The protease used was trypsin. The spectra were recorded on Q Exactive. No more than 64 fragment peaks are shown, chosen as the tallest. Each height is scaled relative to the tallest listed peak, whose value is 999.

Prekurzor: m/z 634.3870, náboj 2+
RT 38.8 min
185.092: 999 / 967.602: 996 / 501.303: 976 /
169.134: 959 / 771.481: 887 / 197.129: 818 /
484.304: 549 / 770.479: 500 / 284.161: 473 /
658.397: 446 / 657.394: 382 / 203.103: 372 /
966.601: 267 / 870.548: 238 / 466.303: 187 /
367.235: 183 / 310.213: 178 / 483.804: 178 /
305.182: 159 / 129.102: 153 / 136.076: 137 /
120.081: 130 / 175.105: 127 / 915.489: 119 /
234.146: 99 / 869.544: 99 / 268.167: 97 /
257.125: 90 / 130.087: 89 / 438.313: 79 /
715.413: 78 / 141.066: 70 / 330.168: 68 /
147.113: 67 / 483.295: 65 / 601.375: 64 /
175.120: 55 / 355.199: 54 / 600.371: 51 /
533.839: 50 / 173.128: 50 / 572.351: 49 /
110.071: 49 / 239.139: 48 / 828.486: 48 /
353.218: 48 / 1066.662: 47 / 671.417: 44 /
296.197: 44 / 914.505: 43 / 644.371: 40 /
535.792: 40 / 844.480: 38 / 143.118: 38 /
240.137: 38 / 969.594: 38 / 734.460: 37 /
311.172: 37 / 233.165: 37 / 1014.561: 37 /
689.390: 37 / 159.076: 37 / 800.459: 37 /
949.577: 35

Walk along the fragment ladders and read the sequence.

Precursor m/z 634.3870 at 2+ works out to 1266.759 Da neutral mass.

Start at 19.018 (water plus a proton) and follow the y series from the C-terminus:
y1 147.113: +128.095 = K
y2 234.146: +87.033 = S
y3 305.182: +71.036 = A
y5 501.303: +196.121 = tentatively P + V, order unknown
y6 600.371: +99.068 = V
y7 657.394: +57.023 = G
y8 770.479: +113.085 = L/I
y9 869.544: +99.065 = V
y10 966.601: +97.057 = P
From the last y ion to the whole peptide (MH+): 301.17 = an unread stretch

Together the steps give (301.17 Da)PVLGV(196.121 Da)ASK, with each open stretch written as its mass. Read L as L or I.

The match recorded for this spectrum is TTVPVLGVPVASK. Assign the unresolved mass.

301.17: TTV, 301.164 by calculation
196.121: PV, 196.121 by calculation
Its calculated mass is 1266.755 Da, and the precursor gives 1266.759.

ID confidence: high
Annotated peaks: y1-H2O (129.10), y1-NH3 (130.09), y1 (147.11), a2 (175.11), b2-H2O (185.09), b2 (203.10), y2 (234.15), int(PVA) (268.17), b3-H2O (284.16), int(VPV) (296.20), y3 (305.18), int(PVL) (310.21), int(GVPV) (353.22), int(PVAS) (355.20), int(PVLG) (367.24), int(PVLGV) (466.30), y5-H2O (483.30), y10²⁺ (483.80), y5 (501.30), y6 (600.37), y7 (657.39), y8 (770.48), y9 (869.54), y10-NH3 (949.58), y10 (966.60)